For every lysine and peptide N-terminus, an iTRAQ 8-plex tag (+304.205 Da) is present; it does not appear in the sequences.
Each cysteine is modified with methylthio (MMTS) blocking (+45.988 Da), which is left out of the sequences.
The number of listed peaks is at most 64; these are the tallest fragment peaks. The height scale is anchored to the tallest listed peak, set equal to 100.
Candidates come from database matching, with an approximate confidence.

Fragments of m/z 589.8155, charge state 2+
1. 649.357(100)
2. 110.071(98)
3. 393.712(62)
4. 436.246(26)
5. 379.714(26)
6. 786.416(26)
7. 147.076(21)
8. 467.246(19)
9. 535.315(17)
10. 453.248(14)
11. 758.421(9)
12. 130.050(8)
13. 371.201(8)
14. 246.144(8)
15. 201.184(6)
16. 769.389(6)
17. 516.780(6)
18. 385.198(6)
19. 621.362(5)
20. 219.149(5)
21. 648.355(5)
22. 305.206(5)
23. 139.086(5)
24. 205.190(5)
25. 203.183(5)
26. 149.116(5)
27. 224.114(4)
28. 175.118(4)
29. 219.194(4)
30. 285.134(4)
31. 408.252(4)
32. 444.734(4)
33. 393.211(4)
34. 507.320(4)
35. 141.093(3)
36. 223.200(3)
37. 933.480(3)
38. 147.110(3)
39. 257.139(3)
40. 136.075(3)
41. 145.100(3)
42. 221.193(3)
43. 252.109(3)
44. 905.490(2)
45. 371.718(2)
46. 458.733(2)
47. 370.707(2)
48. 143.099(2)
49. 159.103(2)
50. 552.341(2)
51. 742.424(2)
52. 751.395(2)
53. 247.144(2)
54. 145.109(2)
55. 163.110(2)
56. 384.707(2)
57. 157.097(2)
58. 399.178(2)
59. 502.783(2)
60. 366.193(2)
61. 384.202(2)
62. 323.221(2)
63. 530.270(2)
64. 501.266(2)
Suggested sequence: MVNHFVQ (confidence 0.98)
Modifications: only the fixed ones
Calculated monoisotopic mass: 1177.6221 Da
Share of listed intensity explained: 77%
Bonds covered: 6 of 6
Neutral mass: 1177.616 Da
Stretches of unproven order: none
Labelled peaks:
| m/z | ion |
|---|---|
| 110.071 | imm H |
| 130.050 | y1-NH3 |
| 147.076 | y1 |
| 219.149 | int FV-CO |
| 224.114 | int NH-CO |
| 246.144 | y2 |
| 247.144 | int FV |
| 252.109 | int NH |
| 257.139 | int HF-CO |
| 285.134 | int HF |
| 384.202 | int HFV |
| 384.707 | b4-H2O(2+) |
| 385.198 | b4-NH3(2+) |
| 393.211 | y3 |
| 393.712 | b4(2+) |
| 408.252 | a1 |
| 436.246 | b1 |
| 458.733 | b5-NH3(2+) |
| 467.246 | b5(2+) |
| 507.320 | a2 |
| 516.780 | b6(2+) |
| 530.270 | y4 |
| 535.315 | b2 |
| 621.362 | a3 |
| 649.357 | b3 |
| 758.421 | a4 |
| 769.389 | b4-NH3 |
| 786.416 | b4 |
| 905.490 | a5 |
| 933.480 | b5 |

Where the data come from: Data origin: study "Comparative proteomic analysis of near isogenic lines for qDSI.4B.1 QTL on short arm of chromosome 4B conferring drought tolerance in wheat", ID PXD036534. The sample material stems from Triticum aestivum. Recorded for this sample: strain: near-isogenic line pair qDSI.4B.1-8; material: flag leaf; time: 7 days after anthesis; fraction: 8. The peptides come from proteins digested with trypsin. The experiment used Q Exactive HF as its mass spectrometer.